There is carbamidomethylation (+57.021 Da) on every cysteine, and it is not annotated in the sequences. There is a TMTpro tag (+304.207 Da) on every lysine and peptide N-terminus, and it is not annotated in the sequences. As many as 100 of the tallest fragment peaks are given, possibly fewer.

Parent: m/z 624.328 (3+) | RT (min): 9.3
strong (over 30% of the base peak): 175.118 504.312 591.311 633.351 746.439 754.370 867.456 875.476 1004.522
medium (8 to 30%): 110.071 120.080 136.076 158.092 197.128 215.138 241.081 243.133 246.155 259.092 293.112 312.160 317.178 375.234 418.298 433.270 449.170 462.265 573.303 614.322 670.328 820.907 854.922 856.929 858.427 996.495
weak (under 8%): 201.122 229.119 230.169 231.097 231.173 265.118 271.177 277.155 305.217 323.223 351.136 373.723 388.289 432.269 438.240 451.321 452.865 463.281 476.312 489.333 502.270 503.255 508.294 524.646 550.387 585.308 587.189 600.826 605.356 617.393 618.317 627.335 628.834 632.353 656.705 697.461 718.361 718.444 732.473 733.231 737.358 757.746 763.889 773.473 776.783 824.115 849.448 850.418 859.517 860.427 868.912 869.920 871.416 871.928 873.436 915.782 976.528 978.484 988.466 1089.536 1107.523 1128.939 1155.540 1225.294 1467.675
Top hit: QAELEEIYESSIR (99%)
Modified residues: only the fixed ones
Molecular formula: C75[13C]7H132N18[15N]2O29
Monoisotopic mass: 1869.9645 Da
Matched intensity: 59%
Cleavages seen: 11 of 12
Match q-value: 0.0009
Species: Homo sapiens
Stretches of unproven order: S11-I12
Fragment assignments: 136.08 = imm Y | 158.09 = y1-17 | 175.12 = y1 | 201.12 = internal SI | 215.14 = internal EL-28 | 231.10 = internal EE-28 | 241.08 = internal EE-18 | 243.13 = internal EL | 259.09 = internal EE | 265.12 = internal YE-28 | 271.18 = y2-17 | 277.16 = internal IY | 293.11 = internal YE | 375.23 = y3 | 433.27 = b1 | 462.27 = y4 | 476.31 = a2 | 504.31 = b2 | 573.30 = y5-18 | 591.31 = y5 | 605.36 = a3 | 618.32 = precursor-18^3+ | 633.35 = b3 | 718.44 = a4 | 746.44 = b4 | 754.37 = y6 | 849.45 = y7-18 | 850.42 = y7-17 | 867.46 = y7 | 875.48 = b5 | 976.53 = a6 | 978.48 = y8-18 | 996.50 = y8 | 1004.52 = b6 | 1107.52 = y9-18

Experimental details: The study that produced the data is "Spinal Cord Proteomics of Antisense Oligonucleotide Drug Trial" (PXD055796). The sample is from Homo sapiens. Experimental condition: run type: fraction series; material: spinal cord tissue; extract: high-pH reversed-phase peptide fraction; fraction: 43. The digestion used trypsin. Tandem mass spectra were obtained on Orbitrap Astral by means of HCD fragmentation.